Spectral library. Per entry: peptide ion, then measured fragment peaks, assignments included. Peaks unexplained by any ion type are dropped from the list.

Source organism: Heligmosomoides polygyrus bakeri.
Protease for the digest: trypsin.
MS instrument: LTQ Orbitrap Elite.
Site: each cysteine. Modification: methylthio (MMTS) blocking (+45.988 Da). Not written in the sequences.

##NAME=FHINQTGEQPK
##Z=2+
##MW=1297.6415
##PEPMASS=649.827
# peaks
[101.070,16] "imm. Q";[110.070,61] "imm. H";[120.080,28] "imm. F";[129.102,66] "y1-H2O";[147.112,51] "y1";[226.154,54] "y2-H2O";[244.165,346] "y2";[257.139,199] "a2";[285.134,999] "b2";[355.196,55] "y3-NH3"
[372.224,43] "y3";[398.218,299] "b3";[558.289,61] "y5";[576.294,497] "y10²⁺";[641.320,174] "precursor-NH3²⁺";[659.338,102] "y6";[787.396,75] "y7";[901.437,503] "y8";[927.431,77] "b8";[1014.520,671] "y9"
[1055.489,140] "b9"
END
Conf.: near certain

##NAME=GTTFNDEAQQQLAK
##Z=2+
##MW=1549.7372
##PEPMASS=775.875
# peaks
[120.080,266] "imm. F";[129.101,114] "y1-H2O";[147.112,295] "y1";[242.113,999] "b3-H2O";[260.124,181] "b3";[331.233,363] "y3";[389.178,200] "b4-H2O";[587.352,342] "y5";[646.320,126] "y11²⁺";[687.836,168] "y12-H2O²⁺"
[715.411,398] "y6";[766.869,130] "precursor-H2O²⁺";[786.447,713] "y7";[915.491,416] "y8";[1030.516,652] "y9";[1127.534,137] "y10-NH3";[1144.558,940] "y10";[1291.631,274] "y11"
END
Conf.: near certain

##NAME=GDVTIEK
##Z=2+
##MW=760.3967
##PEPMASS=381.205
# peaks
[145.060,178] "a2";[147.112,262] "y1";[201.123,79] "internal VT";[258.146,223] "y2-H2O";[276.155,334] "y2";[295.182,99] "y5²⁺";[343.688,87] "y6-H2O²⁺";[355.162,69] "b4-H2O";[389.240,314] "y3";[490.287,999] "y4"
[589.356,528] "y5"
END
Conf.: near certain

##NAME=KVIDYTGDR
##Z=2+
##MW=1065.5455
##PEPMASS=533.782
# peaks
[175.118,111] "y1";[200.175,46] "a2";[211.145,72] "b2-NH3";[228.170,125] "b2";[313.257,31] "a3";[323.243,36] "b3-H2O";[347.168,33] "y3";[448.215,108] "y4";[456.282,53] "b4";[525.269,180] "precursor-NH3²⁺"
[611.279,259] "y5";[619.347,15] "b5";[726.305,377] "y6";[839.389,999] "y7";[892.443,26] "b8";[938.458,417] "y8"
END
Conf.: near certain

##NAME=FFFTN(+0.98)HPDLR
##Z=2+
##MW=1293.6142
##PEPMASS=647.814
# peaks
[110.070,42] "imm. H";[120.080,780] "imm. F";[175.118,85] "y1";[267.149,999] "a2";[288.202,994] "y2";[295.143,641] "b2";[319.174,89] "y5²⁺";[346.140,24] "internal FTN(+0.98)-H2O";[350.146,24] "internal N(+0.98)HP";[354.141,30] "internal TN(+0.98)H"
[364.151,22] "internal FTN(+0.98)";[376.688,62] "y6²⁺";[403.230,41] "y3";[418.207,46] "y7-H2O²⁺";[427.212,154] "y7²⁺";[442.213,71] "b3";[491.742,95] "y8-H2O²⁺";[565.273,72] "y9-H2O²⁺";[574.281,268] "y9²⁺";[620.313,22] "y5-NH3"
[637.341,607] "y5";[752.369,252] "y6";[767.352,73] "a6";[795.346,86] "b6";[835.403,27] "y7-H2O";[853.417,395] "y7";[982.471,50] "y8-H2O";[989.417,23] "b8-H2O";[1000.485,519] "y8";[1007.426,153] "b8"
[1147.552,48] "y9"
END
Conf.: near certain

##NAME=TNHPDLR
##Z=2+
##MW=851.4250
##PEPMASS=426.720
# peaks
[110.070,338] "imm. H";[175.116,95] "y1";[199.071,39] "b2-NH3";[216.097,67] "b2";[250.643,51] "y4²⁺";[252.109,43] "internal NH";[271.176,24] "y2-NH3";[288.202,999] "y2";[310.169,41] "y5-H2O²⁺";[319.174,482] "y5²⁺"
[325.162,30] "a3";[350.146,47] "internal HPD";[353.157,259] "b3";[367.683,54] "y6-NH3²⁺";[376.196,93] "y6²⁺";[403.230,53] "y3";[418.207,301] "precursor-NH3²⁺";[483.259,35] "y4-NH3";[500.282,855] "y4";[548.210,66] "b5-NH3"
[565.233,83] "b5";[637.342,194] "y5"
END
Conf.: near certain